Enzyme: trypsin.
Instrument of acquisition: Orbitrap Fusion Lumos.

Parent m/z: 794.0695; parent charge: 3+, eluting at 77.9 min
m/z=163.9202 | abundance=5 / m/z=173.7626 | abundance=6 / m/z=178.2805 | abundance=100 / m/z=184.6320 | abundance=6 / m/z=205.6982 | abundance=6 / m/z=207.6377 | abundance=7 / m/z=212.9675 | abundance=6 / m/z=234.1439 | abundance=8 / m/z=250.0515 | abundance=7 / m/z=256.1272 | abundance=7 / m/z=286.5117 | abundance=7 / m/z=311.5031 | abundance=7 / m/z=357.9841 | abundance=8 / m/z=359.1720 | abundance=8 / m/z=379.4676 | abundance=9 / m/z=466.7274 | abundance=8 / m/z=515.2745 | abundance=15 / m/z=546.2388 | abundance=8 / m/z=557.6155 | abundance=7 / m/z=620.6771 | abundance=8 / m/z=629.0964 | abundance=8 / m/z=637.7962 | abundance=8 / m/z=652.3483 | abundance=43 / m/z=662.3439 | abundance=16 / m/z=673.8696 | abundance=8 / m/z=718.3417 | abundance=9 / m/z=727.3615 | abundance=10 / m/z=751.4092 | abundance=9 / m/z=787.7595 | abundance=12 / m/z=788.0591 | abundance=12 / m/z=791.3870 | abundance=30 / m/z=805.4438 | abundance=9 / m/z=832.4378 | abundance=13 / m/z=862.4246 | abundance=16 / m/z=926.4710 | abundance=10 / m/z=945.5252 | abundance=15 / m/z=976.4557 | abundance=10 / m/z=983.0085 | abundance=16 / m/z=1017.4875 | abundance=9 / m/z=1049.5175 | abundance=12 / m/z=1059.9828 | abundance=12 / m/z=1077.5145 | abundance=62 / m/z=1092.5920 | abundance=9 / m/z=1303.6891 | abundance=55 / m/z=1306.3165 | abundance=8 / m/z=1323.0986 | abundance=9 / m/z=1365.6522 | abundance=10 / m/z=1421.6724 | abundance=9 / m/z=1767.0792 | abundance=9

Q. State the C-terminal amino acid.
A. Lysine (K)

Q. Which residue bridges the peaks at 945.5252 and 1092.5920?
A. Delta = 147.0668; match: phenylalanine (F) (residue mass 147.0684).

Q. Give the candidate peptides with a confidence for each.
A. RMNIFEASQPNFLEQLDLSK - confident, 99%

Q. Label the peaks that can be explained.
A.
m/z 1077.51: b9
m/z 1303.69: y11
m/z 652.35: y11(2+)
m/z 791.39: b6
m/z 862.42: b7
m/z 662.34: b5
m/z 515.27: b4
m/z 945.53: y8
m/z 832.44: y7
m/z 1049.52: a9
m/z 788.06: p-H2O(3+)
m/z 1092.59: y9
m/z 718.34: b12(2+)
m/z 1017.49: b17(2+)
m/z 359.17: int(MNI)
m/z 234.14: y2

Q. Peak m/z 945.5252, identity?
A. m/z 945.5252 corresponds to y8, i.e. the last 8 residues (LEQLDLSK), charge 1+.